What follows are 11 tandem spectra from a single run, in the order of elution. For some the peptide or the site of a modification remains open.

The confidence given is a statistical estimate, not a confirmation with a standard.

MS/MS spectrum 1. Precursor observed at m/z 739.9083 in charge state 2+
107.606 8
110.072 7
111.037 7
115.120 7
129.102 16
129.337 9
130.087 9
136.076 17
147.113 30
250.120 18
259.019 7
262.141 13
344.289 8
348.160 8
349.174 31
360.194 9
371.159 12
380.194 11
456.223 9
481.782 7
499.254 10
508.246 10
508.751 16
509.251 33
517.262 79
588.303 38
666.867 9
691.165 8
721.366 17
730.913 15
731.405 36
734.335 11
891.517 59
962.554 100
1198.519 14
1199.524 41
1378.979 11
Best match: AVHRGSALVAPASDK
Confidence: 0.90
Mods: none | Monoisotopic mass: 1477.8001 Da | Precursor error: +1.3 ppm | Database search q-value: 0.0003 | Organism: Mus musculus
Fragment ions: imm(H) 110.072; y1-H2O 129.102; y1-NH3 130.087; y1 147.113; y2 262.141; y3 349.174; int. PASD 371.159; b10^2+ 481.782; y5-H2O 499.254; y5 517.262; y6 588.303; b14^2+ 666.867; parent-H2O^2+ 730.913; parent-NH3^2+ 731.405; b9 891.517; b10 962.554

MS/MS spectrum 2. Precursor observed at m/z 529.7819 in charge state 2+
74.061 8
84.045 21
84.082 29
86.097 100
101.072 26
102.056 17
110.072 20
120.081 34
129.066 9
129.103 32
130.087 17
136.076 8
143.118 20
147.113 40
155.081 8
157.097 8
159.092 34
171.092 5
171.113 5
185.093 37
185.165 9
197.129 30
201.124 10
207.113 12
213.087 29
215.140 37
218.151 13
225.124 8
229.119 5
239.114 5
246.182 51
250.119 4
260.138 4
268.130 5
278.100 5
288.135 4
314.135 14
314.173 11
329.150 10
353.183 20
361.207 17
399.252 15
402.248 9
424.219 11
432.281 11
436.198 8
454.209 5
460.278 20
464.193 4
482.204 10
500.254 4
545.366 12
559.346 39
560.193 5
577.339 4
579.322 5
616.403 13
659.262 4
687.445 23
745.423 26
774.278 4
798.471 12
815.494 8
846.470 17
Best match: [Gln->pyro-Glu]-QLGSMVEIAK
Confidence: 0.80
Fragment ions: a1 84.045; imm(K-NH3) 84.082; imm(L/I) 86.097; imm(Q) 101.072; imm(E) 102.056; y1-H2O 129.103; y1-NH3 130.087; y1 147.113; a2 197.129; y2-NH3 201.124; b2-H2O 207.113; y2 218.151; b2 225.124; int. EIA 314.173; y4 460.278; b5-H2O 482.204; y5 559.346
Looks chimeric with: EIQAALTLAK/2 at m/z 529.32, with y4 432.281; y5 545.366; y6 616.403; y7 687.445

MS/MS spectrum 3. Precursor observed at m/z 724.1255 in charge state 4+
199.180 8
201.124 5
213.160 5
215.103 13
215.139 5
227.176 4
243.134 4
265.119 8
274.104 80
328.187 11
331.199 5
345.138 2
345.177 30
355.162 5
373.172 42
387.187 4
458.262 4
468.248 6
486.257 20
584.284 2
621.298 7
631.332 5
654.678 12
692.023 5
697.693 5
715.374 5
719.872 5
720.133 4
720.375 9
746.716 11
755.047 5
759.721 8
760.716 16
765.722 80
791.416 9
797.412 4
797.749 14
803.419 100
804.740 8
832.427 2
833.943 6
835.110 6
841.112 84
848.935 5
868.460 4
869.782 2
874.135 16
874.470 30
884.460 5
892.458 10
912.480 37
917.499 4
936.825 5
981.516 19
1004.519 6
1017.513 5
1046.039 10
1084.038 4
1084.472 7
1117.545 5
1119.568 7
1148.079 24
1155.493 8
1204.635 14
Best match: SADVIIGFEHGTAVERGTHEELLERK
Confidence: 0.90
Mods: none | Monoisotopic mass: 2892.4730 Da | Precursor error: -0.0 ppm | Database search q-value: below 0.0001 | Organism: Mus musculus
Fragment ions: int. II-CO 199.180; int. VI 213.160; int. DV 215.103; int. EL-CO 215.139; int. II 227.176; int. EL 243.134; b3 274.104; int. DVI 328.187; a4 345.177; b4-H2O 355.162; b4 373.172; a5 458.262; b5-H2O 468.248; b5 486.257; y17^3+ 654.678; y18^3+ 697.693; parent-NH3^4+ 719.872; y19^3+ 746.716; y20^3+ 765.722; y14^2+ 833.943; y22^3+ 841.112; y23^3+ 874.135; y23^3+ iso1 874.470; y24^3+ 912.480; y17^2+ 981.516; y18^2+ 1046.039; y19^2+ 1119.568; y20^2+ 1148.079

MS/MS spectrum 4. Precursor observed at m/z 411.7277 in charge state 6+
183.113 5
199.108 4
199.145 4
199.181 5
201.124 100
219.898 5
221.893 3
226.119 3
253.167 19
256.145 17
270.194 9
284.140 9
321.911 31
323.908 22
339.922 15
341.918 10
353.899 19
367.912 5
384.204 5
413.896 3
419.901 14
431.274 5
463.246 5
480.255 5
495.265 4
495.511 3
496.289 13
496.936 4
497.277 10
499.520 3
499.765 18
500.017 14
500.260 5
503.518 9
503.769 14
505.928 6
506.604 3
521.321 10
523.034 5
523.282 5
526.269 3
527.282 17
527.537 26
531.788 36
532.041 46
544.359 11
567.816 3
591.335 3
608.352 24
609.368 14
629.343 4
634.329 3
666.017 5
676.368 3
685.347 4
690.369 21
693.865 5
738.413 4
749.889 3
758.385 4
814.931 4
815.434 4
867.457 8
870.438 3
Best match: DILLRPELEELRNEHSARFK
Confidence: 0.90
Mods: none | Monoisotopic mass: 2464.3187 Da | Precursor error: +1.6 ppm | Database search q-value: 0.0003 | Organism: Mus musculus
Fragment ions: a2 201.124; y10^3+ 419.901; int. LRPE 496.289; y12^3+ 505.928; y4 521.321; b9-NH3^2+ 531.788; y5-NH3 591.335; y5 608.352; y10^2+ 629.343; y11-NH3^2+ 685.347; y11^2+ 693.865; y12^2+ 758.385; y13^2+ 814.931; y13^2+ iso1 815.434; y14-H2O^2+ 870.438

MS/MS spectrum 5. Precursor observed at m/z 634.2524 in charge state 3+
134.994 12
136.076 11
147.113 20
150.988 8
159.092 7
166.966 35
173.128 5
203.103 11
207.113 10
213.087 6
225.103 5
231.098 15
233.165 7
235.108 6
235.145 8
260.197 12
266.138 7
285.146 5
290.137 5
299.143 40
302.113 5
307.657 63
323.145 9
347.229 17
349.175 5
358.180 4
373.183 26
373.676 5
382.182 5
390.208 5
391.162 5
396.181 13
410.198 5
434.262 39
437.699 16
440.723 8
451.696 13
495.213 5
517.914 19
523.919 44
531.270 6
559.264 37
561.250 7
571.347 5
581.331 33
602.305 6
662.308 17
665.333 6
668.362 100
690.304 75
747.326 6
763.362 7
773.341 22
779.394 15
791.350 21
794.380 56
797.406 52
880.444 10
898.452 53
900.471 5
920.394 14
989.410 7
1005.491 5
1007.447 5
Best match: unidentified

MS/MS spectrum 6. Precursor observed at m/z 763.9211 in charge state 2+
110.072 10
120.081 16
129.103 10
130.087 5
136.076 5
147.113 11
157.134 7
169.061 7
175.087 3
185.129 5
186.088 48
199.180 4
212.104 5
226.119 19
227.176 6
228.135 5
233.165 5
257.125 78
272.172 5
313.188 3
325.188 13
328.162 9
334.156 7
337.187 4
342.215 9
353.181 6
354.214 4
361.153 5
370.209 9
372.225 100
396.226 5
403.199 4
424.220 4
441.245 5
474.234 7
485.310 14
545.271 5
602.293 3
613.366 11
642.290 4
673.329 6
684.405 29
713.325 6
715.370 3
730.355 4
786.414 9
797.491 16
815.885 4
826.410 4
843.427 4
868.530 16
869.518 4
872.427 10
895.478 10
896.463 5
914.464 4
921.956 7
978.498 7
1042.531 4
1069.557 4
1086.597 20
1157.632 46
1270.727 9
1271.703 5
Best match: not identified

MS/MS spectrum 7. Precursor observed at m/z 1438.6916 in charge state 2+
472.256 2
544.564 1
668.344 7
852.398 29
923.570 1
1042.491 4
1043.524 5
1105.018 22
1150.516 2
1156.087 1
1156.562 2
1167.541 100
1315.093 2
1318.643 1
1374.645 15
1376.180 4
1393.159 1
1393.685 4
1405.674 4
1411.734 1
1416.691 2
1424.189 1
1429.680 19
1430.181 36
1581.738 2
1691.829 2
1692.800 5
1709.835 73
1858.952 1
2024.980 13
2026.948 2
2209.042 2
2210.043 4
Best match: SVREHQDSLDPNSPRDFIDC[Carbamidomethyl]FLTK
Confidence: 0.90
Mods: carbamidomethylation on C20 | Monoisotopic mass: 2875.3559 Da | Precursor error: +4.4 ppm | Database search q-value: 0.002 | Organism: Mus musculus
Fragment ions: b4 472.256; y5 668.344; b7 852.398; y8 1043.524; b19^2+ 1105.018; b10-NH3 1150.516; b10 1167.541; y11-H2O 1393.685; parent-H2O^2+ 1429.680; parent-NH3^2+ 1430.181; y14-H2O 1691.829; y14-NH3 1692.800; y14 1709.835; y17 2024.980; b19 2209.042; b19 iso1 2210.043

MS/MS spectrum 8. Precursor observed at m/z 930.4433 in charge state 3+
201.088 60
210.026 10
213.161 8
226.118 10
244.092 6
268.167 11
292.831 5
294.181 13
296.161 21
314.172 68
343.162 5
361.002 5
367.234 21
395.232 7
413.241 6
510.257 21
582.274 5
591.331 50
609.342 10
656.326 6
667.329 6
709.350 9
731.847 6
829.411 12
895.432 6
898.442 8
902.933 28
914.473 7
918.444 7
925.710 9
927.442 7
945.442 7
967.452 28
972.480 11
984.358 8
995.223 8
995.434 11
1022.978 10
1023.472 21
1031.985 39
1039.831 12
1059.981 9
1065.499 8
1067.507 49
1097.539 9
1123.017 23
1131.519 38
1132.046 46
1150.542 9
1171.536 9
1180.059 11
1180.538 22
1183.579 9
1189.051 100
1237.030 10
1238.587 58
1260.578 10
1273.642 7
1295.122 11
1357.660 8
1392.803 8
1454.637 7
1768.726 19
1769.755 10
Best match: no reliable match

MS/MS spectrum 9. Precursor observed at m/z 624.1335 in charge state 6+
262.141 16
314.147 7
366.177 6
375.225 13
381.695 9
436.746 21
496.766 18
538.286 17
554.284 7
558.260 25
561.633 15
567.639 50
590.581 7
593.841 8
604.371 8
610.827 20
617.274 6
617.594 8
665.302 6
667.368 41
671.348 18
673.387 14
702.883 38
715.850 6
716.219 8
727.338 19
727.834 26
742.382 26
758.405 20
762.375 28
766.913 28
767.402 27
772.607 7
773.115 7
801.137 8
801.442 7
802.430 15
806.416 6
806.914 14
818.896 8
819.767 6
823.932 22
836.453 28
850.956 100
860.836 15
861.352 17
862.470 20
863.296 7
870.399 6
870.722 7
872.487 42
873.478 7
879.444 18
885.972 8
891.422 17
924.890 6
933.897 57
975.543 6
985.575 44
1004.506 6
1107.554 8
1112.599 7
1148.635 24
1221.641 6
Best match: unassigned

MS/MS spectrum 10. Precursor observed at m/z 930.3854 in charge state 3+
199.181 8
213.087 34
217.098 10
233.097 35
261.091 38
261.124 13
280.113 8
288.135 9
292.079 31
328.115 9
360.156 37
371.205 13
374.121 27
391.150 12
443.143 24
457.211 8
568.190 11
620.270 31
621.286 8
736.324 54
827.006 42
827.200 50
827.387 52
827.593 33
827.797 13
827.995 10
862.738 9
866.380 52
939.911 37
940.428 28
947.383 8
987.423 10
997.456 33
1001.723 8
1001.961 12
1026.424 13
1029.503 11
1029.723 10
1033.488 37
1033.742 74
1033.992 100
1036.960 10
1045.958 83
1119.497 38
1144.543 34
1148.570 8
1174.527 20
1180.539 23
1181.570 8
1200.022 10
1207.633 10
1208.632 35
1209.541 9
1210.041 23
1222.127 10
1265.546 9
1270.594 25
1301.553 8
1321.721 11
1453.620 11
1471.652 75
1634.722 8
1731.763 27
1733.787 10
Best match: EMMC[Carbamidomethyl]FPDFPYPDDFPNFMHHSK
Confidence: 0.90
Mods: carbamidomethylation on C4 | Monoisotopic mass: 2788.1219 Da | Precursor error: +4.5 ppm | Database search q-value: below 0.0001 | Organism: Mus musculus
Fragment ions: a2 233.097; b2 261.091; int. PDD 328.115; int. FPD 360.156; y3 371.205; b3-H2O 374.121; int. PDFP 457.211; int. PDFPY 620.270; y5-H2O 621.286; y12^2+ 736.324; y14^2+ 866.380; y15^2+ 939.911; y8 997.456; y17-H2O^2+ 1036.960; y17^2+ 1045.958; y18^2+ 1119.497; y9 1144.543; y12-H2O 1453.620; y12 1471.652; y13 1634.722; y14 1731.763

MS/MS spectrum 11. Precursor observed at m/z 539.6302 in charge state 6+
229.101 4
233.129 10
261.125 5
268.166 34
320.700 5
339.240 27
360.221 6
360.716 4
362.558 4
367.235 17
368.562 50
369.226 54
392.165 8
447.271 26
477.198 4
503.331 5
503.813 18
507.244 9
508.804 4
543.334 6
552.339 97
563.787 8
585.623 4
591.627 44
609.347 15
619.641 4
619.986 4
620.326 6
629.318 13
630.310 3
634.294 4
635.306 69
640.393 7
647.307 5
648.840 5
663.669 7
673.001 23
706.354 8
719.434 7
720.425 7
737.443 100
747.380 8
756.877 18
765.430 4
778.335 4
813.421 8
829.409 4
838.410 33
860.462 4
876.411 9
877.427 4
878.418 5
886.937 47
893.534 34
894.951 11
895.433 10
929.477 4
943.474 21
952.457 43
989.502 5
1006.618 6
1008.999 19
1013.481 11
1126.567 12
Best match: MPYTDAVIHEIQRFSDLIPIGVPHRVTK
Confidence: 0.90
Mods: none | Monoisotopic mass: 3231.7227 Da | Precursor error: +4.6 ppm | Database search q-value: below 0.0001 | Organism: Mus musculus
Fragment ions: b2 229.101; int. PY-CO 233.129; int. PY 261.125; int. PIG 268.166; y5^2+ 320.700; y6-H2O^2+ 360.221; y6-NH3^2+ 360.716; int. PIGV 367.235; y10^3+ 368.562; y6^2+ 369.226; b3 392.165; y8^2+ 447.271; int. PYTD 477.198; y4 503.331; y9^2+ 503.813; y10-H2O^2+ 543.334; y10^2+ 552.339; b16^3+ 635.306; y5 640.393; int. PYTDAV 647.307; b17^3+ 673.001; y6-H2O 719.434; y6 737.443; y8 893.534; b15^2+ 894.951; b16^2+ 952.457; y9 1006.618; b17^2+ 1008.999

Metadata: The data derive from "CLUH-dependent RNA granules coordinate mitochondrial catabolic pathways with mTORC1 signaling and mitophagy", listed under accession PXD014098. Sampled organism(s): Mus musculus. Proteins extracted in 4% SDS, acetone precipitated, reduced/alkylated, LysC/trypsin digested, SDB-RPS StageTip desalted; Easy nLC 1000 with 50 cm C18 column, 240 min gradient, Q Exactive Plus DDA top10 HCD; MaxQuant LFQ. Experimental condition: material: primary hepatocytes; genotype: liver-specific Cluh knockout. Proteins were cut into peptides with trypsin. Frag. method: HCD.